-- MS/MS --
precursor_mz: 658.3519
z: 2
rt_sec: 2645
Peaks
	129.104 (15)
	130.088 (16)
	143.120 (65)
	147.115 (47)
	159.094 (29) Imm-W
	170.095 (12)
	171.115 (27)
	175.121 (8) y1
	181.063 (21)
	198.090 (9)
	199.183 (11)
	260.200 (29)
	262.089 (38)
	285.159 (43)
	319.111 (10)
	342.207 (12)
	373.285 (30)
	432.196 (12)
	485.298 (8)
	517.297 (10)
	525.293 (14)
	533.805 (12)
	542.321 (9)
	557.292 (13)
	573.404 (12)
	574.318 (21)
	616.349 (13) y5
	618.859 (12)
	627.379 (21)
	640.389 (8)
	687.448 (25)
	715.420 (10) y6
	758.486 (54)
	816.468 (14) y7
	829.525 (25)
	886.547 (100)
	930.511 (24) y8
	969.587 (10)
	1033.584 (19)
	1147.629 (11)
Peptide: GAAWNTVQIAER (90%)
Monoisotopic mass: 1314.6680 Da
Error: +16.1 ppm
Intensity explained: 11%
Precursor neutral mass: 1314.689 Da
Residues whose order the peaks leave open: G1-W4, Q8-E11

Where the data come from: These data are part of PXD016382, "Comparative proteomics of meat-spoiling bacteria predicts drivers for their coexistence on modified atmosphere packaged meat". Conditions of this sample: material: bacterial cells; medium: meat simulation medium; time: exponential growth phase. Protease: trypsin. The measurements used Q Exactive HF-X as the mass spectrometer and HCD for fragmentation.